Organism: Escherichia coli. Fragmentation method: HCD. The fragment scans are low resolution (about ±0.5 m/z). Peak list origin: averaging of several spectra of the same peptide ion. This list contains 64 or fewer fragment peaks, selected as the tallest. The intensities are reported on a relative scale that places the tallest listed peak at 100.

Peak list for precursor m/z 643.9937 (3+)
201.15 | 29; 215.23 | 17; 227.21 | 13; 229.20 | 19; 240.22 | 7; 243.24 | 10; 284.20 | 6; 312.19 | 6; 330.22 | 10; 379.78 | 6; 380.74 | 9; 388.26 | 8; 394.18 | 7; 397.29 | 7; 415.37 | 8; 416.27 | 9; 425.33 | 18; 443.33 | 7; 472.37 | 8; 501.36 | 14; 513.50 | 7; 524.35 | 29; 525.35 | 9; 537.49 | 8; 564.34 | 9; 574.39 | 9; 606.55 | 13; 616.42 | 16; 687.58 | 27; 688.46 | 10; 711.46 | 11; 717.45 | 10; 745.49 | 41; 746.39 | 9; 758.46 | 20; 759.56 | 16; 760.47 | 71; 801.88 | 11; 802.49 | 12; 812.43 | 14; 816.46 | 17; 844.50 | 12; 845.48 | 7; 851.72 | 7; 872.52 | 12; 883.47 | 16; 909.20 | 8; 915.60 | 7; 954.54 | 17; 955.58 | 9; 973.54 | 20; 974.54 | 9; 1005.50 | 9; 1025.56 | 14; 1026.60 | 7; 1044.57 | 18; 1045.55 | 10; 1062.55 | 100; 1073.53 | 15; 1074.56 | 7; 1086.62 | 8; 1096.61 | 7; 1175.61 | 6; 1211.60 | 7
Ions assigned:
416.27: y3 +QIR
574.39: y5 +TG
711.46: y6 +H
812.43: y7 +T
883.47: y8 +A
954.54: y9 +A
1025.56: y10 +A
513.50: y10 2+
1096.61: y11 +A
1211.60: y12 +D
745.49: y14 2+ +DY
801.88: y15 2+ +L
851.72: y16 2+ +V
909.20: y17 2+ +D
229.20: b2 +ID
524.35: b10 2+
816.46: b7-H2O
201.15: a2
606.55: y12 2+ or y17 3+
955.58: y9 iso1
1026.60: y10 iso1
Suggested sequence: IDVLDYDAAAATHTGQIR - 99%
Modifications: none
Chemical formula: C83H132N24O29
Matched intensity: 33%
Residues the ladder does not order: D5-Y6, T14-G15, Q16-R18